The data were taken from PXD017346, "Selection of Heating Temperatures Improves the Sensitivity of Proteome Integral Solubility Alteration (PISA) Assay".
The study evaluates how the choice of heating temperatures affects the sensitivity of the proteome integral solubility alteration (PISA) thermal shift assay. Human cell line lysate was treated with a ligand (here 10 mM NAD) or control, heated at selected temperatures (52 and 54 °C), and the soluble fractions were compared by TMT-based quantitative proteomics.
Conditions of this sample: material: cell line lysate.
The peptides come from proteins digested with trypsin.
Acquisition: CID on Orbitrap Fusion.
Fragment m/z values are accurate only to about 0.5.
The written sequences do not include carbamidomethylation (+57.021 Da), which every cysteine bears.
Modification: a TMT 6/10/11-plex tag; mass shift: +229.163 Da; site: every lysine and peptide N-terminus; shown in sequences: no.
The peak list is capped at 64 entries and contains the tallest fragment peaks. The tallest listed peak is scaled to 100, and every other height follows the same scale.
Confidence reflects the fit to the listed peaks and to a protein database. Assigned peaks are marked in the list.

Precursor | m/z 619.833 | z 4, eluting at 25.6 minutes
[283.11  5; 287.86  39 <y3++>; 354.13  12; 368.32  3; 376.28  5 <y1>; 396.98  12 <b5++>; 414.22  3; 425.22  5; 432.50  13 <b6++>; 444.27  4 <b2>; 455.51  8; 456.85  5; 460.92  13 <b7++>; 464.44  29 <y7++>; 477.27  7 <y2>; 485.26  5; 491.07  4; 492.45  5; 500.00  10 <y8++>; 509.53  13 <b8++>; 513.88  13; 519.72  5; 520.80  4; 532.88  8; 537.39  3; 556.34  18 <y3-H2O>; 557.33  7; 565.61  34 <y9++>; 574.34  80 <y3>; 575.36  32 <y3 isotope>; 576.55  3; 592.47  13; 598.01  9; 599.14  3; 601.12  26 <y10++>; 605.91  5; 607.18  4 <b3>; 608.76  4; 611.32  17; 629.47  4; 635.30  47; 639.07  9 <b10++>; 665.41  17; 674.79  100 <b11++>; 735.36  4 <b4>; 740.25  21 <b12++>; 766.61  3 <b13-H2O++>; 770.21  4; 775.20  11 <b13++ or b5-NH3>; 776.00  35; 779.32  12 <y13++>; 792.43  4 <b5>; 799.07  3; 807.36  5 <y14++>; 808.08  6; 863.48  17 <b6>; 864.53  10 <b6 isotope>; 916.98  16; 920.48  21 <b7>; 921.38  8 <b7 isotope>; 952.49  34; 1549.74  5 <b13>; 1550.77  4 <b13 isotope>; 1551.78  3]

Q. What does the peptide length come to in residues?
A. Residues: 20.

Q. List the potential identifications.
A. TIYQGAGPMQAMAPQGAPTK
Reliability: 99%